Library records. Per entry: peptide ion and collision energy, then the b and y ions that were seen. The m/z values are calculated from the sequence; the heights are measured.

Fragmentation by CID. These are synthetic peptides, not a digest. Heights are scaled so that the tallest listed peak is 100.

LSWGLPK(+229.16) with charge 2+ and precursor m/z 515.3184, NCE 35
376.276 2 y1
415.260 18 y5++
444.224 4 b4
458.776 2 y6++
473.328 100 y2
557.308 43 b5
586.413 4 y3
643.434 6 y4

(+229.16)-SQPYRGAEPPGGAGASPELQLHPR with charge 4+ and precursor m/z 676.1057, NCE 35
272.172 19 y2
317.202 1 b1
382.232 3 y6++
409.231 20 y3
431.243 3 b5++
445.261 1 b2
495.280 66 y8++
496.264 5 y15+++
522.315 15 y4
528.615 2 y16+++
538.796 23 y9++
559.793 52 b8++
574.315 1 y10++
595.308 3 y18+++
602.825 6 y11++
608.320 9 b9++
638.344 2 y12++
650.373 16 y5
666.349 2 y20+++
666.855 10 y13++
685.357 7 b11++
705.377 5 b4
713.867 28 b12++
749.386 27 b13++
763.457 10 y6
777.897 65 b14++
792.418 18 y16++
795.740 1 y23+++
810.750 53 b22+++
813.415 34 b15++
843.101 4 b23+++
856.939 100 y17++
892.500 6 y7
920.969 2 y19++
969.979 25 b18++
989.537 48 b7
1026.521 5 b19++
1076.585 10 y9
1090.550 10 b20++
1118.579 5 b8
1147.622 16 y10
1204.643 2 y11

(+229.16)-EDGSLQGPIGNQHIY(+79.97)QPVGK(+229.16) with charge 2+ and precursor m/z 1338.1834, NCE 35
376.276 3 y1
433.297 24 y2
474.240 74 b2
531.261 5 b3
532.366 3 y3
618.293 7 b4
629.418 70 y4
731.377 17 b5
757.477 9 y5
775.390 9 y11++
831.932 4 y12++
859.436 55 b6
880.458 6 y13++
908.969 7 y14++
916.457 26 b7
972.998 6 y15++
1000.507 33 y6
1013.510 4 b8
1023.978 9 b16++
1029.540 4 y16++
1072.504 11 b17++
1101.567 76 y18++
1113.591 35 y7
1122.038 7 b18++
1126.594 46 b9
1150.549 8 b19++
1159.081 27 y19++
1183.616 18 b10
1250.650 33 y8
1297.659 100 b11
1378.708 6 y9
1425.717 21 b12
1492.751 9 y10
1549.773 25 y11
1562.776 35 b13
1662.857 17 y12
1675.860 24 b14
1759.909 14 y13
1816.931 29 y14
1918.890 11 b15

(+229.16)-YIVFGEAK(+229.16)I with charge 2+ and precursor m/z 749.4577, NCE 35
393.234 61 b1
447.268 2 y6++
489.360 17 y2
506.318 75 b2
553.345 2 y8++
560.397 53 y3
605.386 86 b3
683.910 100 b8++
689.440 11 y4
752.454 6 b4
809.476 10 b5
893.529 82 y6
938.518 31 b6
992.598 67 y7
1009.556 11 b7
1105.682 40 y8

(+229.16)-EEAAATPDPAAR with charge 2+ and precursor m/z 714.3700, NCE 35
359.213 2 b1
414.246 100 y4
488.255 6 b2
559.292 5 b3
626.326 2 y6
630.330 7 b4
701.367 8 b5
727.373 2 y7
798.410 2 y8
802.414 17 b6
869.448 3 y9
940.485 4 y10
1014.494 97 b8
1069.527 2 y11
1253.621 1 b11

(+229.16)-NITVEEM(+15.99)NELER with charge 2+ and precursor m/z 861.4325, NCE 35
344.213 38 b1
417.246 23 y3
457.297 38 b2
558.345 38 b3
657.413 38 b4
660.331 8 y5
786.456 100 b5
807.367 38 y6
915.498 62 b6
936.409 23 y7
1062.534 8 b7
1065.452 23 y8
1164.520 15 y9
1265.568 38 y10
1305.619 15 b9
1378.652 15 y11
1547.746 15 b11